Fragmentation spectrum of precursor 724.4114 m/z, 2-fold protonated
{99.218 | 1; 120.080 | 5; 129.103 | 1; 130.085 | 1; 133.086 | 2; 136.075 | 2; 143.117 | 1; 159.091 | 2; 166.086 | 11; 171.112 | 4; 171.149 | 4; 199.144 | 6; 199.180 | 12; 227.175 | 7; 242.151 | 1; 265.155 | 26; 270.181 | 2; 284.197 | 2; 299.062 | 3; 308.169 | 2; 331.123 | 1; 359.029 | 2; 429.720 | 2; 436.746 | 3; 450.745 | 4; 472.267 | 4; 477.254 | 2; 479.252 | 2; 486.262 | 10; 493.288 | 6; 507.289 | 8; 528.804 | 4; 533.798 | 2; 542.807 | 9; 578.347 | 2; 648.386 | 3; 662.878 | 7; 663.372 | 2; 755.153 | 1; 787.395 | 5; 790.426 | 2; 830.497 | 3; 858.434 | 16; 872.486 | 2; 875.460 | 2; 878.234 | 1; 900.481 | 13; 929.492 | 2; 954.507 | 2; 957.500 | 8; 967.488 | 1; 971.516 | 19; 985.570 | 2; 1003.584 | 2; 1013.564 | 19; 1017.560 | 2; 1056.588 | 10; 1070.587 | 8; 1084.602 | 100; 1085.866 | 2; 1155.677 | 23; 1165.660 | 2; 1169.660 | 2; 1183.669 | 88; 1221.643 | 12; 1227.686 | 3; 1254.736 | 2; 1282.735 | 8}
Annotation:
120.080 → Imm-F
143.117 → int(AV-CO)
166.086 → y1
171.112 → int(AV)
171.149 → int(VV-CO)
199.144 → int(VV)
199.180 → a2
227.175 → b2
265.155 → y2
270.181 → int(AVV)
284.197 → int(LAV)
450.745 → b8^2+
507.289 → b9^2+
533.798 → b10-H2O^2+
542.807 → b10^2+
787.395 → b7
872.486 → a8
900.481 → b8
985.570 → a9
1013.564 → b9
1084.602 → b10
1155.677 → a11
1165.660 → b11-H2O
1183.669 → b11
1221.643 → y11
1254.736 → a12
1282.735 → b12
Sequences that fit:
- IISSDRDLLAVVF (high, 99%)
Modified residues: none; Formula: C66H110N16O20; Monoisotopic mass: 1446.8082 Da; Share of listed intensity explained: 72%; Backbone bonds with an ion: 7 of 12; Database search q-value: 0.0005; Protein: X-ray repair cross-complementing protein 6 (XRCC6, P12956); Location: 75-87; Neutral mass: 1446.808 Da; Order not fixed by the main ion series: S3-D7

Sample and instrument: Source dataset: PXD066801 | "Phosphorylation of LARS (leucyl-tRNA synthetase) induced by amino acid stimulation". The sample material stems from Homo sapiens. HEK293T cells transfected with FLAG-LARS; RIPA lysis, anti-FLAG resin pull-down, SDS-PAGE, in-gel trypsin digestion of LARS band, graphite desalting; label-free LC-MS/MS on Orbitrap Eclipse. The sample: strain: HEK293T; material: cells; genotype: overexpression of FLAG-tagged LARS; extract: anti-FLAG affinity purification, in-gel digest of LARS band. Protease for the digest: trypsin. Spectra from Orbitrap Eclipse.